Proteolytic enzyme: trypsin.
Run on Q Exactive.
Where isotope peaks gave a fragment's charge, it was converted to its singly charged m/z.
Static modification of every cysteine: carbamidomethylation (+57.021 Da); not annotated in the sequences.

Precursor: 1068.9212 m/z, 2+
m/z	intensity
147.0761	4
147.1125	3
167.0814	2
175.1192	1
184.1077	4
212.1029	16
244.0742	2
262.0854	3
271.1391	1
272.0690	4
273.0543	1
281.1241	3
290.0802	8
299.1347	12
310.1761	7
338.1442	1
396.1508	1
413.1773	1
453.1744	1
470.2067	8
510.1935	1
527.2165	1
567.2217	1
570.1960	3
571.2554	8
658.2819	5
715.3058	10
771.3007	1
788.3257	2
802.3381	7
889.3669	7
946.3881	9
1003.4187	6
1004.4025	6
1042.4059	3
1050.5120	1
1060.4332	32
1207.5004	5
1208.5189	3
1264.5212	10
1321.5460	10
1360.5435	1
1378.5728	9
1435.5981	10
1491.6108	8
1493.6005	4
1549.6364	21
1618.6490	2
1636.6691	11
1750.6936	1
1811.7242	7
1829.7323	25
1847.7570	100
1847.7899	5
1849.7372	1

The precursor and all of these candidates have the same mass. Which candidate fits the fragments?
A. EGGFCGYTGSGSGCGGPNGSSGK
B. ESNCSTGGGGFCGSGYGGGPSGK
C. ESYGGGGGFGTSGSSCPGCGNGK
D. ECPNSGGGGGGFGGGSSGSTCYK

Select D (ECPNSGGGGGGFGGGSSGSTCYK). b and y ions that find a matching peak: 3 for A, 2 for B, 2 for C and 22 for D.

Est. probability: 99%
Assignments:
| m/z | ion |
|---|---|
| 1847.7570 | y21 |
| 1060.4332 | y11 |
| 1829.7323 | y21-H2O |
| 1549.6364 | y18 |
| 212.1029 | int. PN |
| 299.1347 | int. PNS |
| 1636.6691 | y19 |
| 1321.5460 | y14 |
| 1435.5981 | y16 |
| 715.3058 | y6 |
| 1264.5212 | y13 |
| 1378.5728 | y15 |
| 946.3881 | y9 |
| 470.2067 | y3 |
| 571.2554 | y4 |
| 290.0802 | b2 |
| 310.1761 | y2 |
| 802.3381 | y7 |
| 889.3669 | y8 |
| 1003.4187 | y10 |
| 1004.4025 | y22²⁺ |
| 1207.5004 | y12 |
| 658.2819 | y5 |
| 184.1077 | int. PN-CO |
| 272.0690 | b2-H2O |
| 147.1125 | y1 |
| 570.1960 | b5-H2O |
| 262.0854 | a2 |
| 281.1241 | int. PNS-H2O |
| 1042.4059 | y11-H2O |
| 1618.6490 | y19-H2O |
| 453.1744 | y3-NH3 |
| 1750.6936 | y20 |
| 413.1773 | int. PNSGG |
| 1360.5435 | y15-H2O |